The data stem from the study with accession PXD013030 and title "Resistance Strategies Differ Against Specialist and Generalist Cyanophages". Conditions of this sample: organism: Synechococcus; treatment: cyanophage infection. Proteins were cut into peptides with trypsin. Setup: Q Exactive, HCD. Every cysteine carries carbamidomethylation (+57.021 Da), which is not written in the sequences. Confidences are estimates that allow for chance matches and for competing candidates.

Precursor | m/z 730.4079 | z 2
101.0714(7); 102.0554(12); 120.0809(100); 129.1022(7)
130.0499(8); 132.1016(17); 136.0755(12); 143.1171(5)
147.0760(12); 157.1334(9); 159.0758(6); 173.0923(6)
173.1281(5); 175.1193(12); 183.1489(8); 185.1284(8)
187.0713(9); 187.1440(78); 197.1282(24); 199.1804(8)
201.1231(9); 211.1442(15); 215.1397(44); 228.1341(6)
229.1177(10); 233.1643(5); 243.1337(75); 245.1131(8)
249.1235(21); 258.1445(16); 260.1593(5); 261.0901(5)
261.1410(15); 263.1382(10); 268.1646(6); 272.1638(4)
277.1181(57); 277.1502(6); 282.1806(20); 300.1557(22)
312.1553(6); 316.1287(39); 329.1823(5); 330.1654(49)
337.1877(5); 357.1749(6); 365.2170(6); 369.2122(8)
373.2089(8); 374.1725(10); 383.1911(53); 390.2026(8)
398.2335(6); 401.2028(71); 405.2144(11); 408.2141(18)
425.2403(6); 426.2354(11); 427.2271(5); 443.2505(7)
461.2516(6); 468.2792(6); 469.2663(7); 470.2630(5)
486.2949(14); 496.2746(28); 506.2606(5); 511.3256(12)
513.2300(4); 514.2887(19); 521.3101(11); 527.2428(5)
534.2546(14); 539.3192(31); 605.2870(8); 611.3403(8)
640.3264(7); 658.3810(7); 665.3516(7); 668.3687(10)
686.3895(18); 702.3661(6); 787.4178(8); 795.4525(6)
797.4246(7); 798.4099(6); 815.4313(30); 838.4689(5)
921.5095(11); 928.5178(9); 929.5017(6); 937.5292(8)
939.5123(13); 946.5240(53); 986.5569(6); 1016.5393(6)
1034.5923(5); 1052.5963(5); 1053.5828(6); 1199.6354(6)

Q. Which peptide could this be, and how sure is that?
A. TIDALPLASGLFEL
Reliability: 99%

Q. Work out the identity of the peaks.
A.
- 132.1016: y(1)
- 261.1410: y(2)
- 408.2141: y(3)
- 665.3516: y(6)
- 946.5240: y(9)
- 215.1397: b(2)
- 330.1654: b(3)
- 401.2028: b(4)
- 514.2887: b(5)
- 611.3403: b(6)
- 795.4525: b(8)
- 939.5123: b(10)
- 1052.5963: b(11)
- 243.1337: y(2)-H2O
- 390.2026: y(3)-H2O
- 928.5178: y(9)-H2O
- 197.1282: b(2)-H2O
- 312.1553: b(3)-H2O
- 383.1911: b(4)-H2O
- 496.2746: b(5)-H2O
- 921.5095: b(10)-H2O
- 1034.5923: b(11)-H2O
- 187.1440: a(2)
- 373.2089: a(4)
- 486.2949: a(5)
- 157.1334: int. AL-CO
- 159.0758: int. AS
- 183.1489: int. LP-CO
- 185.1284: int. AL
- 187.0713: int. DA
- 201.1231: int. ID-CO
- 211.1442: int. LP
- 229.1177: int. ID
- 249.1235: int. FE-CO
- 258.1445: int. SGL
- 277.1181: int. FE
- 282.1806: int. ALP
- 300.1557: int. IDA
- 329.1823: int. LASG
- 369.2122: int. PLAS
- 405.2144: int. SGLF
- 426.2354: int. PLASG
- 539.3192: int. PLASGL
- 102.0554: imm E
- 120.0809: imm F